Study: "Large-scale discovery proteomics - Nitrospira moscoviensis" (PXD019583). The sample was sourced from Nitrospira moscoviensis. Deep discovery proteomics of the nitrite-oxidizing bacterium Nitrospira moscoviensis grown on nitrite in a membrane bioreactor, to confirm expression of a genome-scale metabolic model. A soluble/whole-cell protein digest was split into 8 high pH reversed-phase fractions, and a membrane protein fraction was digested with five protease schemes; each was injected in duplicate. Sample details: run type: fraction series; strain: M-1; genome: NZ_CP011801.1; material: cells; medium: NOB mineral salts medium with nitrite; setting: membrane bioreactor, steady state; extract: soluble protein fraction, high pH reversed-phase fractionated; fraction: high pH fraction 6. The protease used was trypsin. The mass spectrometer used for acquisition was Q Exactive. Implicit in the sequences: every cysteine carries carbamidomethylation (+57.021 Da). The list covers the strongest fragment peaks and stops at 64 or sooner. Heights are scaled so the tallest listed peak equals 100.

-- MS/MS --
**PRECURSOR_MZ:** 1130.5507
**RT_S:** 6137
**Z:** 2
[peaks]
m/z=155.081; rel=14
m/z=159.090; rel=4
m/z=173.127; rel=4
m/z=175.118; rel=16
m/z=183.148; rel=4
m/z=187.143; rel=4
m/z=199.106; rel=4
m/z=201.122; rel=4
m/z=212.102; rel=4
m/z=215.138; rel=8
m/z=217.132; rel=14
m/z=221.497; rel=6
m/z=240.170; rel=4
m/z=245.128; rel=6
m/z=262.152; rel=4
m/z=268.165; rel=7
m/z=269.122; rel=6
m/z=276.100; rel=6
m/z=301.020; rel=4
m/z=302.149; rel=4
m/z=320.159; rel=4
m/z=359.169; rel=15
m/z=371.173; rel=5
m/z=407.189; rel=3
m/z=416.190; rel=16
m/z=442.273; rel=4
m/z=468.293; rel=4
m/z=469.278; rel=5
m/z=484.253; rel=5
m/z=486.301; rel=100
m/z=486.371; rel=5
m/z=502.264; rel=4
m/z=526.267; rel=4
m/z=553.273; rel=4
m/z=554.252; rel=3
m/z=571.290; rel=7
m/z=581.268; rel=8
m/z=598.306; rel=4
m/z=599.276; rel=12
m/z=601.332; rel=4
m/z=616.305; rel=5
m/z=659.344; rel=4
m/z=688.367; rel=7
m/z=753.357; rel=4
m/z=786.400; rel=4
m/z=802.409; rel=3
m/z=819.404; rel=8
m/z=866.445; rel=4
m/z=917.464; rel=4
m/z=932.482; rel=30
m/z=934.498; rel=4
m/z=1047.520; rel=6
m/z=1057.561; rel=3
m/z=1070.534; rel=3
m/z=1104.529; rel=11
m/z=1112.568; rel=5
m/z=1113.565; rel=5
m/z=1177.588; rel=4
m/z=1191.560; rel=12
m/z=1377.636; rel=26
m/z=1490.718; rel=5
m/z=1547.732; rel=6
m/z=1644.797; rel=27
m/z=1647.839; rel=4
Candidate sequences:
* SLGPFNPGIWSGN(deam)IMSDPTLR (99%)
Mods: deamidation on N13 | Calculated monoisotopic mass: 2259.0994 Da | Error: -5.6 ppm | Share of listed intensity explained: 77% | Protein match: Putative Nitrite oxidoreductase, membrane subunit (NITMOv2_3624, A0A0K2GGE5) | Location: 199-219 | Protein's organism: Nitrospira moscoviensis | Neutral mass: 2259.087 Da | Residues whose order the peaks leave open: S1-L2, G3-F5, P18-L20
Peak annotations: 155.081 -> internal-GP; 159.090 -> imm(W); 173.127 -> a2; 175.118 -> y1; 187.143 -> internal-TL-28; 199.106 -> internal-PT; 201.122 -> b2; 212.102 -> internal-NP; 215.138 -> internal-TL; 217.132 -> internal-PF-28; 245.128 -> internal-PF; 268.165 -> internal-LGP; 269.122 -> internal-NPG; 302.149 -> internal-GPF; 359.169 -> internal-PFN; 416.190 -> internal-GPFN; 468.293 -> y4-18; 469.278 -> y4-17; 484.253 -> b5-18; 486.301 -> y4; 502.264 -> b5; 599.276 -> b6-17; 601.332 -> y5; 616.305 -> b6; 688.367 -> y6; 753.357 -> b8-17; 819.404 -> y7; 866.445 -> b9-17; 932.482 -> y8; 1047.520 -> y9; 1104.529 -> y10; 1191.560 -> y11; 1377.636 -> y12; 1490.718 -> y13; 1547.732 -> y14; 1644.797 -> y15